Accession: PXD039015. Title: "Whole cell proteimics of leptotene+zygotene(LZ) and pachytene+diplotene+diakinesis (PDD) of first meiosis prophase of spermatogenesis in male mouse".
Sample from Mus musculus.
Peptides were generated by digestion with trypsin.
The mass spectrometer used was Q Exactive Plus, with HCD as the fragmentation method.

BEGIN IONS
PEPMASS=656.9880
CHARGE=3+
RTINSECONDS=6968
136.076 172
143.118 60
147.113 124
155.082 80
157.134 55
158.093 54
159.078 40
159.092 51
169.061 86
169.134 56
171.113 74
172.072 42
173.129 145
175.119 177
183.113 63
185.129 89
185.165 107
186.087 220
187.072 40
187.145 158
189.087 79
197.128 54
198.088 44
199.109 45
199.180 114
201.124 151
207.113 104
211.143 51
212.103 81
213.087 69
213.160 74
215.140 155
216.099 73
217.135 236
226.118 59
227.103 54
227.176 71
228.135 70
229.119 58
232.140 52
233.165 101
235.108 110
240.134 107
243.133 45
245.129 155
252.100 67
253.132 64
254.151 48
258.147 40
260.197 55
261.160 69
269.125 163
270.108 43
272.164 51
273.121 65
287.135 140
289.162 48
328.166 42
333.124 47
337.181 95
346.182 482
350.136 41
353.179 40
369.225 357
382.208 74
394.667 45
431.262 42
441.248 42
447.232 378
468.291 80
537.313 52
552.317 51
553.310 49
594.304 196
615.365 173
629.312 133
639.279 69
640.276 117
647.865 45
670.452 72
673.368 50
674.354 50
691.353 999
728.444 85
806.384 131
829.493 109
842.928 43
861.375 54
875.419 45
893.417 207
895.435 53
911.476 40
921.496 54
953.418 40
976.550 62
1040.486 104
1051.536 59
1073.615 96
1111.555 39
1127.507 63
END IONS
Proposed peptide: GQTLGLGNTSFSDPFTGGGR (0.99)
Mods: none
Chemical formula: C84H129N25O30
Calculated monoisotopic mass: 1967.9337 Da
Explained intensity: 41%
Bond coverage: 13 of 19
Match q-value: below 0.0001
Source protein: Phospholipase A-2-activating protein (Plaa, P27612)
Position in protein: 457-476
Organism: Mus musculus
Precursor neutral mass: 1967.942 Da
Stretches of unproven order: G1-Q2, L4-T9
Peak annotations: 175.119 = y1; 232.140 = y2; 289.162 = y3; 346.182 = y4; 447.232 = y5; 594.304 = y6; 691.353 = y7; 806.384 = y8; 893.417 = y9; 1040.486 = y10; 1127.507 = y11; 186.087 = b2; 287.135 = b3; 337.181 = y7-H2O²⁺; 169.061 = b2-NH3; 269.125 = b3-H2O; 270.108 = b3-NH3; 382.208 = b4-H2O; 552.317 = b6-H2O; 911.476 = b10-H2O; 158.093 = a2; 172.072 = int GGG; 198.088 = int TGG-H2O; 216.099 = int TGG; 228.135 = int GLG; 273.121 = int GNT; 350.136 = int FSD